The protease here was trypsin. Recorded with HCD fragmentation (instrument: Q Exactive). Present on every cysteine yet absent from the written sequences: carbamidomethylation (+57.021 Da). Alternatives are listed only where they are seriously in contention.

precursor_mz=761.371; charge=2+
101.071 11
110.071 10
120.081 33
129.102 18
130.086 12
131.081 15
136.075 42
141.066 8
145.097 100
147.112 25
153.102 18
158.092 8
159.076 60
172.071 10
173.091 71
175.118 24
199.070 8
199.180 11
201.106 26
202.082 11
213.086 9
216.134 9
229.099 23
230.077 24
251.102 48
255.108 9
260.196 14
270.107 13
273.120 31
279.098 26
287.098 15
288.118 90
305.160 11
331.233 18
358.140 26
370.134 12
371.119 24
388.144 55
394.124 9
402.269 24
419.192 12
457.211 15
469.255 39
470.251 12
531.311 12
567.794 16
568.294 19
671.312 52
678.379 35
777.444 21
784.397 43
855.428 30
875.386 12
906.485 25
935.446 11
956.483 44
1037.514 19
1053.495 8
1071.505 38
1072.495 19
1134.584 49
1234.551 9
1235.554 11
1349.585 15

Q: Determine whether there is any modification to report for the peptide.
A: No modifications to list.

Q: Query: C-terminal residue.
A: Lysine, written K.

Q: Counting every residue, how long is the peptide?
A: It contains 14 residues.

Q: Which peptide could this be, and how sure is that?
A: TGNDPMEVFEAALK - 0.99

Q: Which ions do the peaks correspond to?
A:
mz,ion
120.081,F immonium
129.102,y1-H2O
130.086,y1-NH3
131.081,a2
141.066,b2-H2O
147.112,y1
159.076,b2
255.108,b3-H2O
260.196,y2
273.120,b3
287.098,int. GND
331.233,y3
358.140,int. PME
370.134,b4-H2O
371.119,b4-NH3
388.144,b4
402.269,y4
419.192,int. FEAA
457.211,int. PMEV
531.311,y5
567.794,y10^2+
568.294,y10^2+ 13C
678.379,y6
777.444,y7
906.485,y8
1134.584,y10

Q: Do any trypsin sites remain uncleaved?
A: None present.

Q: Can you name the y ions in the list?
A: y1, y2, y3, y4, y5, y6, y7, y8 and y10.